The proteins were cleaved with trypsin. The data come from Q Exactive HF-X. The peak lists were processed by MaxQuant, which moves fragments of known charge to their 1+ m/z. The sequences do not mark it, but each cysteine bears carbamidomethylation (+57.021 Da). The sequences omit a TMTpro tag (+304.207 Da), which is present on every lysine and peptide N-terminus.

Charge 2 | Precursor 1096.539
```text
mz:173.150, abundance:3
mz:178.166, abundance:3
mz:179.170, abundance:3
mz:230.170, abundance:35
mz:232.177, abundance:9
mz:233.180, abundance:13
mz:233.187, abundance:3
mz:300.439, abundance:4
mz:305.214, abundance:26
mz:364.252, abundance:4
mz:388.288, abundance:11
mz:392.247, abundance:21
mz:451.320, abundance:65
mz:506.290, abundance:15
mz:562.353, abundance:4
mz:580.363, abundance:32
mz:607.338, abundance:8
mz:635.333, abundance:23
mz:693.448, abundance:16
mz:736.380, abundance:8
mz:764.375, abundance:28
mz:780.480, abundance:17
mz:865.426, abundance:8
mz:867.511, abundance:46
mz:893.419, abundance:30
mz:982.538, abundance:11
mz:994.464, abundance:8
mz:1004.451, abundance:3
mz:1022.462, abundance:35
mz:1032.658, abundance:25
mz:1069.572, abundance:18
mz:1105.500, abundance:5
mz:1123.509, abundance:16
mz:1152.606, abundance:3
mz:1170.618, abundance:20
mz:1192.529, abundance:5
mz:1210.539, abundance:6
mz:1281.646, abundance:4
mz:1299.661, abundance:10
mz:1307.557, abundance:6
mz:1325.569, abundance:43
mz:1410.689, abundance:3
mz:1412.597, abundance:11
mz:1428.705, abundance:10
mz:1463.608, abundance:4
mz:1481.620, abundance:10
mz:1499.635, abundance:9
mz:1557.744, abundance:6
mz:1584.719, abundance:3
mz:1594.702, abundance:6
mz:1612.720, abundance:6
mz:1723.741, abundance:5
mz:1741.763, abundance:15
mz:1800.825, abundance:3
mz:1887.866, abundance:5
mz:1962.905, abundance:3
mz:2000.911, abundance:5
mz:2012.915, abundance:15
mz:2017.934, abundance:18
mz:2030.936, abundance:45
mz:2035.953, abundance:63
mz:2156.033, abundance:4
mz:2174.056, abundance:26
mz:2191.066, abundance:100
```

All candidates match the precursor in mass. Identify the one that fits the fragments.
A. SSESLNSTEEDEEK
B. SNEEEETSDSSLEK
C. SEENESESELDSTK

B, i.e. SNEEEETSDSSLEK.

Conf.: 0.99
Fragment assignments: 305.214 = tag ion; 364.252 = a1; 392.247 = b1; 451.320 = y1; 506.290 = b2; 562.353 = y2-H2O; 580.363 = y2; 607.338 = a3; 635.333 = b3; 693.448 = y3; 736.380 = a4; 764.375 = b4; 780.480 = y4; 865.426 = a5; 867.511 = y5; 893.419 = b5; 982.538 = y6; 994.464 = a6; 1004.451 = b6-H2O; 1022.462 = b6; 1069.572 = y7; 1105.500 = b7-H2O; 1123.509 = b7; 1152.606 = y8-H2O; 1170.618 = y8; 1192.529 = b8-H2O; 1210.539 = b8; 1281.646 = y9-H2O; 1299.661 = y9; 1307.557 = b9-H2O; 1325.569 = b9; 1410.689 = y10-H2O; 1412.597 = b10; 1428.705 = y10; 1481.620 = b11-H2O; 1499.635 = b11; 1557.744 = y11; 1584.719 = a12; 1594.702 = b12-H2O; 1612.720 = b12; 1723.741 = b13-H2O; 1741.763 = b13; 1800.825 = y13